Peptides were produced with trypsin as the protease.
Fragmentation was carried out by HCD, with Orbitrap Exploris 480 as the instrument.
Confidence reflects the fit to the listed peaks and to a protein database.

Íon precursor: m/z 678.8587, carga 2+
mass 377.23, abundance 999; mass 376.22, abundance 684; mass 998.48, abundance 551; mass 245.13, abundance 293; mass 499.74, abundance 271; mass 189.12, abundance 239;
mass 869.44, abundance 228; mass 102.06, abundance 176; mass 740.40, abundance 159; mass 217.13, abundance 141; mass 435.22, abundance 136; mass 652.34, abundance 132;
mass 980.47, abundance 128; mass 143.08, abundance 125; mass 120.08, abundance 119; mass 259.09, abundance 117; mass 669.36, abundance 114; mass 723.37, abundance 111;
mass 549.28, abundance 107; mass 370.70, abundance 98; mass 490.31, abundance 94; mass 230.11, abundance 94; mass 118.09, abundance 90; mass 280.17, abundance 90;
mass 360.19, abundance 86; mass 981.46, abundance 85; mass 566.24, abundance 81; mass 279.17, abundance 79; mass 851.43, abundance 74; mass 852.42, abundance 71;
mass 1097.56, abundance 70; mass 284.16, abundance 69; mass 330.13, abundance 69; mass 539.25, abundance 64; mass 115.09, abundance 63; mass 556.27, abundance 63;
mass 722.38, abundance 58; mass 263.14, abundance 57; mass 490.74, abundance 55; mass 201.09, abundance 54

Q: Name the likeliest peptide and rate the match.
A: {"QLADQLAEEVAAV": 0.99}

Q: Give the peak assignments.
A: 998.48 (b9), 189.12 (y2), 869.44 (b8), 102.06 (E immonium), 740.40 (b7), 652.34 (b6-NH3), 980.47 (b9-H2O), 669.36 (b6), 723.37 (b7-NH3), 118.09 (y1), 981.46 (b9-NH3), 851.43 (b8-H2O), 852.42 (b8-NH3), 1097.56 (b10), 330.13 (internal AEE), 539.25 (b5-NH3), 556.27 (b5), 722.38 (b7-H2O)

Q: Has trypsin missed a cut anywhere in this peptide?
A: It has none.

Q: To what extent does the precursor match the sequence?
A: Calc. m/z 678.8539, error +7.1 ppm.

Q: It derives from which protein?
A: Electron transfer flavoprotein alpha subunit apoprotein (SAMN02745218_00591, A0A1M4UX23, Desulfofundulus australicus), residues 29 to 41.